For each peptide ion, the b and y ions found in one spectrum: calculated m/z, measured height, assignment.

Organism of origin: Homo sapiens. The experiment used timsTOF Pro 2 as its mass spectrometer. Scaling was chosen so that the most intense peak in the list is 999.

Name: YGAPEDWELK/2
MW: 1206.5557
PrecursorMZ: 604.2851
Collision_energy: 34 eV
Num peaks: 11
221.092 999 b2
292.129 435 b3
389.239 538 y3
575.319 555 y4
690.346 555 y5
819.388 914 y6
916.441 777 y7
948.373 196 b8
987.478 77 y8
1044.500 299 y9
1061.457 239 b9

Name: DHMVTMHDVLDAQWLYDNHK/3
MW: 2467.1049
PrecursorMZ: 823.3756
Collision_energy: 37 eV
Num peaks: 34
253.093 201 b2
384.134 325 b3
398.215 189 y3
426.678 545 b7²⁺
483.202 223 b4
484.192 999 b8²⁺
513.242 208 y4
533.726 269 b9²⁺
584.250 98 b5
590.268 322 b10²⁺
647.781 246 b11²⁺
676.305 538 y5
683.300 375 b12²⁺
715.290 223 b6
747.329 151 b13²⁺
789.389 280 y6
808.889 367 y13²⁺
840.369 174 b14²⁺
877.418 197 y14²⁺
942.939 231 y15²⁺
967.376 231 b8
975.468 246 y7
993.462 182 y16²⁺
1042.997 382 y17²⁺
1066.444 182 b9
1103.527 193 y8
1108.517 227 y18²⁺
1174.564 223 y9
1177.046 216 y19²⁺
1179.529 45 b10
1289.591 132 y10
1294.555 117 b11
1365.593 136 b12
1501.743 223 y12

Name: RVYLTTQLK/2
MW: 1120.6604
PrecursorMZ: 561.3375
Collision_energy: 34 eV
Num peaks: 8
388.255 524 y3
419.240 712 b3
489.303 277 y4
532.324 643 b4
633.372 999 b5
734.420 643 b6
862.478 495 b7
975.562 623 b8

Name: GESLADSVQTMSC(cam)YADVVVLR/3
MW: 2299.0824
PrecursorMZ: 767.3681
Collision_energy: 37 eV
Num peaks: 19
274.103 785 b3
288.203 948 y2
387.271 856 y3
486.340 999 y4
573.251 601 b6
585.408 693 y5
660.284 479 b7
700.435 928 y6
759.352 581 b8
771.472 764 y7
887.411 591 b9
934.536 622 y8
957.458 632 y17²⁺
988.458 459 b10
1094.566 581 y9
1119.499 449 b11
1181.598 387 y10
1366.561 459 b13
1541.745 214 y13

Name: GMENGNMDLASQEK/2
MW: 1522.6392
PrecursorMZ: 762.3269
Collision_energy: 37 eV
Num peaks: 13
318.112 533 b3
404.214 999 y3
432.155 175 b4
491.246 524 y4
562.283 466 y5
675.367 441 y6
790.394 516 y7
849.287 708 b8
921.435 524 y8
962.371 599 b9
1092.499 83 y10
1206.542 225 y11
1335.584 383 y12

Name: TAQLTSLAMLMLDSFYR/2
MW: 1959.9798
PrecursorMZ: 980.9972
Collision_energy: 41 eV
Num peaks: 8
515.282 970 b5
572.283 825 y4
602.314 970 b6
687.310 565 y5
715.398 594 b7
786.436 999 b8
1044.518 941 y8
1359.680 159 y11

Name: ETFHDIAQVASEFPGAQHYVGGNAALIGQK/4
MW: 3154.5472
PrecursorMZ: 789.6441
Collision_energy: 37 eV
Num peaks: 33
332.193 700 y3
445.277 850 y4
471.719 961 b8²⁺
515.225 383 b4
521.254 681 b9²⁺
556.772 560 b10²⁺
558.361 467 y5
600.288 644 b11²⁺
629.398 495 y6
630.252 719 b5
664.359 467 y13²⁺
664.810 999 b12²⁺
728.389 812 y14²⁺
743.336 514 b6
792.418 794 y16²⁺
814.373 635 b7
814.478 570 y8
815.381 327 b15²⁺
840.944 971 y17²⁺
871.500 318 y9
914.479 663 y18²⁺
928.521 243 y10
942.432 803 b8
979.000 570 y19²⁺
1022.516 812 y20²⁺
1027.589 663 y11
1041.500 570 b9
1058.035 570 y21²⁺
1112.537 607 b10
1143.035 514 b21²⁺
1190.653 821 y12
1327.712 327 y13
1328.612 430 b12